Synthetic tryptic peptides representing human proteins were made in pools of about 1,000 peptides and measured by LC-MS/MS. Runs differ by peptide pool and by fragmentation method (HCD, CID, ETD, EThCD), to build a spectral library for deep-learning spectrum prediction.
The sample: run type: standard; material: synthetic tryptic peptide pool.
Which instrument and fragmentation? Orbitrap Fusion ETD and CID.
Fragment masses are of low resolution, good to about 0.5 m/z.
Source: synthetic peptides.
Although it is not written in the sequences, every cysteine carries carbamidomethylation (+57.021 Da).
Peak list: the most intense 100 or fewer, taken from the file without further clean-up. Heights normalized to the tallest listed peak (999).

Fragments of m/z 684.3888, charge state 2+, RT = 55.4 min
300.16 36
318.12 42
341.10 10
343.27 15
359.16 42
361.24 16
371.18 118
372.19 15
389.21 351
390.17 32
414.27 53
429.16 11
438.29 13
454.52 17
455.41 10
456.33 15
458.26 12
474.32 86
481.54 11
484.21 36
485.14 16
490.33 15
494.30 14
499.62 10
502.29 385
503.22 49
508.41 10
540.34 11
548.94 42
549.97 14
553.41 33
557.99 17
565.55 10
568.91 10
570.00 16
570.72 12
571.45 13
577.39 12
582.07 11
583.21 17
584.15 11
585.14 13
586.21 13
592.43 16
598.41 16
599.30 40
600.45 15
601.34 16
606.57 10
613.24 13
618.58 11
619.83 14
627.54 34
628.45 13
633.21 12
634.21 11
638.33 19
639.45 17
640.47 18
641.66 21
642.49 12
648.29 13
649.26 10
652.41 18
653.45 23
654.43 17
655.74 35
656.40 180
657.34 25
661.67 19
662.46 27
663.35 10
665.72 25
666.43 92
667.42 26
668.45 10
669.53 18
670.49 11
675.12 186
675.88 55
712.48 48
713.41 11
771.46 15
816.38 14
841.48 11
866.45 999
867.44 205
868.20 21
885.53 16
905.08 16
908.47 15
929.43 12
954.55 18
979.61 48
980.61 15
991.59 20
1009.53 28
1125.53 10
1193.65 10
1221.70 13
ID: [+26.0157]-FGSAIPIPSLPDK (0.90)
Share of listed intensity explained: 70% | Bond coverage: 6 of 12
Peak annotations: 300.16 (b3-H2O) | 318.12 (b3) | 359.16 (y3) | 371.18 (b4-H2O) | 372.19 (b4-H2O isotope) | 389.21 (b4) | 390.17 (b4 isotope) | 474.32 (a5) | 484.21 (b5-H2O) | 485.14 (b5-H2O isotope) | 502.29 (b5) | 503.22 (b5 isotope) | 599.30 (b6) | 600.45 (b6 isotope) | 656.40 (y6) | 657.34 (y6 isotope) | 675.12 (p-H2O++) | 712.48 (b7) | 713.41 (b7 isotope) | 866.45 (y8) | 867.44 (y8 isotope) | 979.61 (y9) | 980.61 (y9 isotope) | 991.59 (b10-H2O) | 1009.53 (b10)